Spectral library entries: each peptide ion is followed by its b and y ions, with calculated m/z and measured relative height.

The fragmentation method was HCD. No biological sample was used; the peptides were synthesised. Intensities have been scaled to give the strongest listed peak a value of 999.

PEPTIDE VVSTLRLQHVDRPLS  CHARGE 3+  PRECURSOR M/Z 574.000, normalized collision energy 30
110.071	10	immonium H
199.144	110	b2
412.225	20	y7^2
472.288	40	y4
517.809	10	b9^2
587.315	20	y5
610.847	20	y10^2
667.389	20	y11^2
686.383	30	y6
717.912	70	y12^2
761.428	999	y13^2
810.963	190	y14^2
823.442	20	y7
897.552	20	b8

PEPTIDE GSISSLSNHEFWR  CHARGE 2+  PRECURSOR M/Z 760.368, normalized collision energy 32
175.119	180	y1
258.145	80	b3
345.177	120	b4
361.198	100	y2
432.209	50	b5
488.225	130	y7^2
508.267	230	y3
544.767	120	y8^2
588.283	150	y9^2
631.799	330	y10^2
637.309	220	y4
688.341	140	y11^2
731.857	50	y12^2
774.368	250	y5
888.411	290	y6
975.443	999	y7
1012.469	60	b10
1088.527	420	y8
1175.559	539	y9
1262.591	659	y10

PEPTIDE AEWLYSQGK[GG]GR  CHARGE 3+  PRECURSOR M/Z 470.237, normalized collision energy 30
175.119	70	y1
201.087	519	b2
232.140	210	y2
237.643	50	y3^2
266.154	30	y4^2
330.183	60	y5^2
373.699	150	y6^2
387.166	250	b3
455.230	300	y7^2
474.278	170	y3
500.250	80	b4
511.773	100	y8^2
531.300	969	y4
604.812	80	y9^2
659.358	380	y5
663.314	40	b5
746.390	999	y6
750.346	10	b6
909.454	989	y7
1022.538	170	y8

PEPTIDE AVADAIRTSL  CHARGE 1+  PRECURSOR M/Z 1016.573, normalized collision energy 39
171.113	440	b2
242.150	120	b3
357.177	519	b4
428.214	460	b5
476.283	110	y4
541.298	60	b6
589.367	50	y5
660.404	999	y6
697.399	200	b7
798.447	70	b8
885.479	130	b9

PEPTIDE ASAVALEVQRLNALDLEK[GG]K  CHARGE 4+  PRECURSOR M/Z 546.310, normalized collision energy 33
147.113	100	y1
159.076	350	b2
230.114	150	b3
316.192	50	y4^2
329.182	190	b4
389.251	470	y2
400.219	120	b5
430.248	40	y6^2
513.291	180	b10^2
518.293	320	y3
557.313	100	y13^3
626.854	30	b12^2
631.377	420	y4
642.346	60	b7
657.380	130	y10^2
662.373	90	b13^2
704.399	20	y18^3
721.410	360	y11^2
741.414	40	b8
746.404	889	y5
770.944	669	y12^2
835.465	999	y13^2
859.488	150	y6
892.007	420	y14^2
927.526	799	y15^2
930.525	70	y7
1025.574	30	b10
1044.568	30	y8

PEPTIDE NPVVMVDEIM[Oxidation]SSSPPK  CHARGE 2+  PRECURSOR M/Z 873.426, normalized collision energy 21
212.103	192	b2
244.166	38	y2
311.171	653	b3
341.218	692	y3
410.240	653	b4
428.250	115	y4
515.282	38	y5
541.280	346	b5
602.314	154	y6
640.349	346	b6
749.350	192	y7
755.376	77	b7
767.878	77	y14^2
816.405	269	y15^2
862.434	115	y8
884.418	115	b8
991.477	154	y9
997.502	115	b9
1106.503	768	y10
1144.538	115	b10
1205.572	500	y11
1231.570	38	b11
1318.602	77	b12
1336.612	999	y12
1405.634	154	b13
1435.681	577	y13
1534.749	38	y14

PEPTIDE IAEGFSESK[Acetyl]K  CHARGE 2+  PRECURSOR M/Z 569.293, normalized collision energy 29
147.113	60	y1
185.128	709	b2
310.666	20	y5^2
314.171	90	b3
317.218	100	y2
371.193	40	b4
384.200	40	y6^2
404.250	270	y3
477.232	40	y8^2
512.751	40	y9^2
533.293	150	y4
620.325	500	y5
767.393	220	y6
824.415	799	y7
953.457	999	y8
1024.495	679	y9

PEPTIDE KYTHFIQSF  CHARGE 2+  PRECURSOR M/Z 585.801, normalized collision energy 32
166.086	999	y1
253.118	869	y2
265.640	30	b4^2
292.166	70	b2
339.174	220	b5^2
381.177	160	y3
393.213	70	b3
395.716	210	b6^2
459.745	330	b7^2
494.261	140	y4
503.261	160	b8^2
530.272	549	b4
677.341	619	b5
778.388	100	y6
790.425	719	b6
879.436	70	y7
918.483	310	b7
1005.515	100	b8
1042.499	60	y8

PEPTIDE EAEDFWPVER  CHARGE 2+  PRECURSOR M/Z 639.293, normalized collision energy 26
175.119	30	y1
201.087	70	b2
304.162	30	y2
330.130	30	b3
343.685	20	y5^2
403.230	30	y3
445.157	50	b4
500.283	999	y4
539.254	10	y8^2
592.225	60	b5
686.362	490	y5
778.304	50	b6
833.430	170	y6
948.457	210	y7
1077.500	130	y8

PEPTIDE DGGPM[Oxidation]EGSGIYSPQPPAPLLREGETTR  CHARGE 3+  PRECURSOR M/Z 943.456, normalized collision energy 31
175.119	135	y1
327.130	81	b4
377.214	81	y3
474.165	108	b5
481.257	27	y8^2
563.278	108	y5
586.325	108	y10^2
603.208	108	b6
670.370	135	y12^2
718.896	999	y13^2
747.261	54	b8
831.452	675	y15^2
874.968	594	y16^2
956.500	972	y17^2
1013.042	216	y18^2
1041.553	432	y19^2
1085.069	297	y20^2
1113.579	783	y21^2
1178.101	297	y22^2

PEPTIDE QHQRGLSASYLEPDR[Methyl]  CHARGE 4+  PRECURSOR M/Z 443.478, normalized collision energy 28
189.135	270	y1
201.111	190	y3^2
304.162	120	y2
360.699	10	b6^2
401.214	999	y3
404.215	40	b7^2
414.551	10	b11^3
439.733	90	b8^2
483.249	250	b9^2
530.257	290	y4
564.781	130	b10^2
621.323	30	b11^2
643.341	90	y5
720.390	10	b6
878.459	20	b8
965.491	120	b9
1128.554	60	b10

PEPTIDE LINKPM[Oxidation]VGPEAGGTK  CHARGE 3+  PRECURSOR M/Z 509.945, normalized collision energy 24
227.175	110	b2
330.172	20	y7^2
358.682	10	y8^2
433.241	10	y5
435.249	10	b8^2
530.261	60	y11^2
594.308	40	y12^2
651.330	999	y13^2
659.336	70	y7
707.872	220	y14^2
716.357	30	y8
1059.514	60	y11

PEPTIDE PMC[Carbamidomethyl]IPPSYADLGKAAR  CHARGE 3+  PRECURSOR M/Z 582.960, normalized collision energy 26
229.101	70	b2
308.200	30	y6^2
389.131	170	b3
401.233	10	y8^2
502.215	100	b4
502.310	60	y5
574.807	70	y11^2
599.268	20	b5
615.394	30	y6
623.333	999	y12^2
679.875	90	y13^2
730.421	40	y7
759.890	110	y14^2
801.458	20	y8
825.411	50	y15^2
1132.480	20	b10
1148.606	30	y11
1245.659	40	y12